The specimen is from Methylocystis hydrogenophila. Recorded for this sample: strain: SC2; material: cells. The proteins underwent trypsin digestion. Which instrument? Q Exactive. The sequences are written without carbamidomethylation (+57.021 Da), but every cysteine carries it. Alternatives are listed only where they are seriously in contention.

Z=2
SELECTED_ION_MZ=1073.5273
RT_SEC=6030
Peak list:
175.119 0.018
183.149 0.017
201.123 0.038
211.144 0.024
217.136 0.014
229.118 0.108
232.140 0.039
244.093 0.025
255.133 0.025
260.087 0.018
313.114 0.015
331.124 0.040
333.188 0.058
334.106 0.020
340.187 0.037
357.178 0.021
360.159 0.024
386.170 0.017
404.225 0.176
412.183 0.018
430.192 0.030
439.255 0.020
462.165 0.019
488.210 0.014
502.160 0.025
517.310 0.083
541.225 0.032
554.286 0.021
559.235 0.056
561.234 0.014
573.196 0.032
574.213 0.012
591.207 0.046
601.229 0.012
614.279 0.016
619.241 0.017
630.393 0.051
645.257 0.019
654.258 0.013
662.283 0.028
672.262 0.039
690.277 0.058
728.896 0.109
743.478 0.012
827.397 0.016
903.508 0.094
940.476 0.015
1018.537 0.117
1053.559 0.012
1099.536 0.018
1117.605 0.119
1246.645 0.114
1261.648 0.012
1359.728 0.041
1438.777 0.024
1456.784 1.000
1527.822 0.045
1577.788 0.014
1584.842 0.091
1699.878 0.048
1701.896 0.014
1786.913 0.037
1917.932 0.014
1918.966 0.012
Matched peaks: 175.119 y(1) +R, 232.140 y(2) +G, 333.188 y(3) +T, 404.225 y(4) +A, 517.310 y(5) +I, 630.393 y(6) +L, 743.478 y(7) +L, 903.508 y(8) +C, 1018.537 y(9) +D, 1117.605 y(10) +V, 1246.645 y(11) +E, 1359.728 y(12) +L, 1456.784 y(13) +P, 728.896 y(13)^2, 1527.822 y(14) +A, 1584.842 y(15) +G, 1699.878 y(16) +D, 1786.913 y(17) +S, 1917.932 y(18) +M, 229.118 b(2) +VE, 360.159 b(3) +M, 619.241 b(6) +SDG, 690.277 b(7) +A, 1438.777 y(13)-H2O, 601.229 b(6)-H2O, 672.262 b(7)-H2O, 201.123 a(2), 662.283 a(7), 183.149 int(PL-CO), 211.144 int(PL), 244.093 int(DGA), 260.087 int(SDG), 331.124 int(SDGA), 334.106 int(MSD), 340.187 int(PLE), 439.255 int(PLEV), 554.286 int(PLEVD)
Assignment: VEMSDGAPLEVDCLLIATGR, probability 0.99
Modifications: only the fixed ones | Elemental formula: C90H152N24O32S2 | Monoisotopic mass: 2145.0446 Da | Precursor error: -2.1 ppm | Share of listed intensity explained: 84% | Bonds covered: 18 of 19 | From protein: Glutathione reductase (gor, A0ABX6EKX1) | Neutral mass: 2145.040 Da | Cleavage: one end was not made by the enzyme | Order not shown by the fragments: V1-E2